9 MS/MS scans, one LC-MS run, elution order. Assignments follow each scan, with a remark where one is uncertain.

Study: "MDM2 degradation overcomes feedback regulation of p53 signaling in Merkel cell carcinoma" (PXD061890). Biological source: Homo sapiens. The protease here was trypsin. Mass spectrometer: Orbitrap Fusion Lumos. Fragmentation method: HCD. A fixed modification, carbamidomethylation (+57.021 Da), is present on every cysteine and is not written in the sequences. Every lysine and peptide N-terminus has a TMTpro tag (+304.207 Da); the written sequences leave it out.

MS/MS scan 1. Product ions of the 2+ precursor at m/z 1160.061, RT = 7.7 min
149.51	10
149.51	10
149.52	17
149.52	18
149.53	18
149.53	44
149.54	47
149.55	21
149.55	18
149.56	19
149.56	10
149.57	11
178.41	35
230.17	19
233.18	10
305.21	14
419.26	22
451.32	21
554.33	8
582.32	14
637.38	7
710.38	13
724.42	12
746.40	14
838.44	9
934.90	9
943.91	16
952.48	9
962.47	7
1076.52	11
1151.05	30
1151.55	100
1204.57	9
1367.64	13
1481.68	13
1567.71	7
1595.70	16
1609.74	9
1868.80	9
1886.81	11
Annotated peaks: y_1 +K 451.32; y_3 +GE 637.38; y_4 +S 724.42; y_6 +SE(na) 962.47; y_7 +N 1076.52; y_8 +Q 1204.57; y_9 +Y 1367.64; y_10 +N 1481.68; y_11 +Q 1609.74; b_1 +N 419.26; b_2 +Y 582.32; b_3 +Q 710.38; b_4 +Q 838.44; b_5 +N 952.48; b_10 1595.70; b_13 +SGE 1868.80; a_2 554.33; a_10 1567.71; precursor-H2O²⁺ 1151.05; precursor-NH3²⁺ 1151.55; whole tag 305.21
Peptide candidates: {"NYQQNYQNSESGEK and a sodium ion in place of a proton (+21.982 Da), position not fixed by the fragments": "strong"}
From protein: Y-box-binding protein 1 (YBX1, P67809)
Organism: Homo sapiens

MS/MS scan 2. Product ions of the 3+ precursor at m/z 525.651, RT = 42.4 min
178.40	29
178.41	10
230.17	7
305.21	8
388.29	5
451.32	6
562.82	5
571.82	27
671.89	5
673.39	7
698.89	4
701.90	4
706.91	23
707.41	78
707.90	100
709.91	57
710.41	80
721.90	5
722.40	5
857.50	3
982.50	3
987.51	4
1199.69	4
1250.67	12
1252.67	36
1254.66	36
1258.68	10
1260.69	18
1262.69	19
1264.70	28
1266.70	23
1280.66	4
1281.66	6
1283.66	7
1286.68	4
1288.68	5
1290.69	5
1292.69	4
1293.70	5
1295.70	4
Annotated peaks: none made
Peptide candidates: no confident match

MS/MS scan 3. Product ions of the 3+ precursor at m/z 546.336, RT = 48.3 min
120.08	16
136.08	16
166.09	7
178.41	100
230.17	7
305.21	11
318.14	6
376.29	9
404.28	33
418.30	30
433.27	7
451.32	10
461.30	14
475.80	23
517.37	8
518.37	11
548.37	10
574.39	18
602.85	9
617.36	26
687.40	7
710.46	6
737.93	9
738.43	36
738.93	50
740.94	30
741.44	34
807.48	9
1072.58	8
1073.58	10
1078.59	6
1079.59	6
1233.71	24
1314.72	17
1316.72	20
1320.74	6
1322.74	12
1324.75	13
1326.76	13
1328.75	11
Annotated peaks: none made
Peptide candidates: not identified

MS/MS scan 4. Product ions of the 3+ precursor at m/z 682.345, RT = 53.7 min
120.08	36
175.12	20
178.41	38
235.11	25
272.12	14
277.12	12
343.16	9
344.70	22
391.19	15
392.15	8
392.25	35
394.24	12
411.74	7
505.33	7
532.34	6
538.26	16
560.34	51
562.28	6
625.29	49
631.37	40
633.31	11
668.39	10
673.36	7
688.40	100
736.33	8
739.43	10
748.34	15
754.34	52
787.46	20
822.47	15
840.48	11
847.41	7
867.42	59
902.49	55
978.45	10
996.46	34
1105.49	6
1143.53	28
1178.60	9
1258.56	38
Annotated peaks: y_1 +R 175.12; y_3 +SE 391.19; y_4 +F 538.26; y_5 +S 625.29; y_6 +E 754.34; y_7 +L 867.42; y_8 +E 996.46; y_9 +F 1143.53; y_10 +D 1258.56; b_1 +S 392.25; b_3 +PA 560.34; b_4 +A 631.37; b_5 +G 688.40; b_6 +V 787.46; b_7 +D 902.49; b_9 +FE 1178.60; y_6-H2O 736.33; y_8-H2O 978.45; a_3 532.34; int(SF) 235.11; int(GVD) 272.12; int(FE) 277.12; int(AGVD) 343.16; int(DFE) 392.15; imm. F 120.08
Peptide candidates: {"SPAAGVDFELESFSER": "very strong"}
Monoisotopic mass: 2044.0074 Da
Explained intensity: 80%
From protein: Carboxypeptidase E (CPE, P16870)
Organism: Homo sapiens
Residues whose order the peaks leave open: P2-A3, S14-E15

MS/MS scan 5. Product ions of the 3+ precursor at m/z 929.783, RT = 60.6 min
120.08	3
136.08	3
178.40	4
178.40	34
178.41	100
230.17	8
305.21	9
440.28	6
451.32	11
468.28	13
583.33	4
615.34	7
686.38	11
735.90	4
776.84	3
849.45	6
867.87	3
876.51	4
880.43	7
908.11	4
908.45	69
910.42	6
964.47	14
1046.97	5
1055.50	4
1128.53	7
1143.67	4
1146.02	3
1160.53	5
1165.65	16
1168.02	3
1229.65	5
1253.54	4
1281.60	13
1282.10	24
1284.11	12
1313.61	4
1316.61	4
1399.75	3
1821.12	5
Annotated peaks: none made
Peptide candidates: unidentified

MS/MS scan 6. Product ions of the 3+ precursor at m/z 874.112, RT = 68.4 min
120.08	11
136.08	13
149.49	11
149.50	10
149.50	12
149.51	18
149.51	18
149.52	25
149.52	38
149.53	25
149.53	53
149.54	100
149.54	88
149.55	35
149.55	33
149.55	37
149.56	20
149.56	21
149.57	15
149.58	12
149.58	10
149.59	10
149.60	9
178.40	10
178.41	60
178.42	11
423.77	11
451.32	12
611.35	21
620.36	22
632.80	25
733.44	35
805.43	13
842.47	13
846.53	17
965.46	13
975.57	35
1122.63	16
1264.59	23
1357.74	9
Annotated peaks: y_1 +K 451.32; y_2 +C 611.35; y_4 +GH 805.43; y_5 +C 965.46; y_7 +PW(ox) 1264.59; y_7²⁺ 632.80; b_3 +DTV 620.36; b_4 +L 733.44; b_5 +L 846.53; b_6 +E 975.57; b_7 +F 1122.63; imm. F 120.08; imm. Y 136.08
Peptide candidates: {"DTVLLEFYAPW(ox)CGHCK": "weak", "DTVLLEFYAP(ox)WCGHCK": "very weak"}
The peaks do not settle the modification site.

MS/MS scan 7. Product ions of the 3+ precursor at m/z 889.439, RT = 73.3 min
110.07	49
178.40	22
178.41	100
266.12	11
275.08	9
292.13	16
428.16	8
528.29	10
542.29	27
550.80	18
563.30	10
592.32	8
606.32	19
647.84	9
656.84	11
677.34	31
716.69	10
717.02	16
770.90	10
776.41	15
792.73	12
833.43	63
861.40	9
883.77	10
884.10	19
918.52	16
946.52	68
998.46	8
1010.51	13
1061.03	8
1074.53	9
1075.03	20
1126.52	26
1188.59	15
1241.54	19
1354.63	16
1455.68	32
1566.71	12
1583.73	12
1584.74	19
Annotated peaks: y_2 +CI 292.13; y_8 998.46; y_9 +Q 1126.52; y_10 +D 1241.54; y_11 +L 1354.63; y_12 +T 1455.68; y_13 +Q 1583.73; b_2 +EE 563.30; b_3 +N 677.34; b_4 +V 776.41; b_5 +G 833.43; b_6 +L 946.52; b_7²⁺ +H 542.29; b_8²⁺ +Q 606.32; b_9²⁺ +T 656.84; b_11²⁺ +LD 770.90; b_16²⁺ 1074.53; y_13-NH3 1566.71; b_9-H2O²⁺ 647.84; a_6 918.52; precursor-NH3³⁺ 883.77; int(HQ) 266.12; int(NC) 275.08; imm. H 110.07; precursor-NH3³⁺ iso1 884.10; b_16²⁺ iso1 1075.03; y_13 iso1 1584.74
Peptide candidates: {"EENVGLHQTLDQTLNELNCI + a sodium ion in place of a proton (+21.982 Da) (site open)": "strong"}
From protein: Tropomyosin alpha-4 chain (TPM4, P67936)
Organism: Homo sapiens

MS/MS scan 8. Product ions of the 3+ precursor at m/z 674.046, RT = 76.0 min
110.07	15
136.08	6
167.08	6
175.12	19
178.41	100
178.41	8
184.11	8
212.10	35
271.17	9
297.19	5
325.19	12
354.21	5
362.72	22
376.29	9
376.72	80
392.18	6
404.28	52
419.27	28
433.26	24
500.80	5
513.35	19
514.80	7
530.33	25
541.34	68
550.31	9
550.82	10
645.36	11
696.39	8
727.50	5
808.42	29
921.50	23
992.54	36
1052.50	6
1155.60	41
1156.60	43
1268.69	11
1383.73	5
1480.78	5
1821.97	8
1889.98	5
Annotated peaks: y_1 +R 175.12; y_4 +LIE 530.33; y_5 +D 645.36; y_6 +Y 808.42; y_7 +I 921.50; y_8 +A 992.54; y_9 +Y 1155.60; y_10 +I 1268.69; b_1 +V 404.28; b_2 +H 541.34; b_2²⁺ 271.17; b_4²⁺ +PN 376.72; b_5²⁺ +I 433.26; b_6²⁺ +Y 514.80; b_7²⁺ +A 550.31; a_1 376.29; a_2 513.35; int(PN-CO) 184.11; int(PN) 212.10; int(PNI) 325.19; int(IYD) 392.18; imm. H 110.07; imm. Y 136.08; b_7²⁺ iso1 550.82; y_9 iso1 1156.60
Peptide candidates: {"VHPNIYAIYDLIER": "very strong"}
Monoisotopic mass: 2019.1114 Da
Explained intensity: 73%
From protein: Arf-GAP with GTPase, ANK repeat and PH domain-containing protein 3 (AGAP3, Q96P47)
Organism: Homo sapiens
Residues whose order the peaks leave open: P3-N4, L11-E13

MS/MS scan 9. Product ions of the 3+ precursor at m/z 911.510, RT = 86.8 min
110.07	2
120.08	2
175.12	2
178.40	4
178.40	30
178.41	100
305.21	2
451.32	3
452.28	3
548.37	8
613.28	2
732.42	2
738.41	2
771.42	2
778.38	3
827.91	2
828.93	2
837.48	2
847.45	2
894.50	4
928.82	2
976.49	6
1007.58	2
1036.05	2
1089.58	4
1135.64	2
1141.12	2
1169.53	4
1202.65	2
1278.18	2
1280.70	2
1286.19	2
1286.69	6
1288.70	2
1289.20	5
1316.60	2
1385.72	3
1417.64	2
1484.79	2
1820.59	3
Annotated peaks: y_1 +K 451.32; y_2 +P 548.37; y_10 1385.72; y_11 +V 1484.79; y_19²⁺ 1141.12; b_1 +F 452.28; b_4 +TAN 738.41; b_5 +V 837.48; b_6 +G 894.50; b_7 +I 1007.58; b_8 +Q 1135.64; imm. F 120.08; whole tag 305.21
Peptide candidates: {"FTANVGIQIVGDDLTVTNPK with a sodium ion in place of a proton (+21.982 Da); the site is not settled": "weak"}